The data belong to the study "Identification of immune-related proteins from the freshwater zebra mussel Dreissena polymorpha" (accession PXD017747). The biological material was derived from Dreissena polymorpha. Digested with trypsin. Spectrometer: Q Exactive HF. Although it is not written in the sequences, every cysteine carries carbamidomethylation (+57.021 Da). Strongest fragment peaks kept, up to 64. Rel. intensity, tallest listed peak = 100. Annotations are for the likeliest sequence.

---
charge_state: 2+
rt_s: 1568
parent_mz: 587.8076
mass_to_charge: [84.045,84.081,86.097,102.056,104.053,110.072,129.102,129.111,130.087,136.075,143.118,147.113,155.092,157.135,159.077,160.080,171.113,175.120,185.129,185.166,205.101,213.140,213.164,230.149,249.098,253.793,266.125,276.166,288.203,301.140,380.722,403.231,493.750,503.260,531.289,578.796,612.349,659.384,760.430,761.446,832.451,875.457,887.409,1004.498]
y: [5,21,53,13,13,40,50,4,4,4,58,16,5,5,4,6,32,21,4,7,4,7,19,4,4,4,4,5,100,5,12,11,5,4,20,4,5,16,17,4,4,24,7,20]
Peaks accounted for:
- y1 +R, 175.120
- y2 +L, 288.203
- y3 +D, 403.231
- y4 +Q, 531.289
- y5 +K, 659.384
- y6 +T, 760.430
- y6++, 380.722
- y7 +D, 875.457
- y8 +E, 1004.498
- b2 +GL, 171.113
- b8, 887.409
- y8-H2O++, 493.750
- a2, 143.118
- precursor-H2O++, 578.796
- internal-TK, 230.149
- E-H2O immonium, 84.045
- K-NH3 immonium, 84.081
- L/I immonium, 86.097
- E immonium, 102.056
Interpretation: GLEDTKQDLR
Estimated confidence: 99%
PTMs: none
Molecular formula: C48H83N15O19
Calculated monoisotopic mass: 1173.5990 Da
Precursor error: +1.4 ppm
Bonds covered: 8 of 9
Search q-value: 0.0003
Source protein: Uncharacterized protein (DPMN_133599, A0A9D4FY73)
Protein's organism: Dreissena polymorpha
Neutral mass: 1173.601 Da
Stretches of unproven order: G1-L2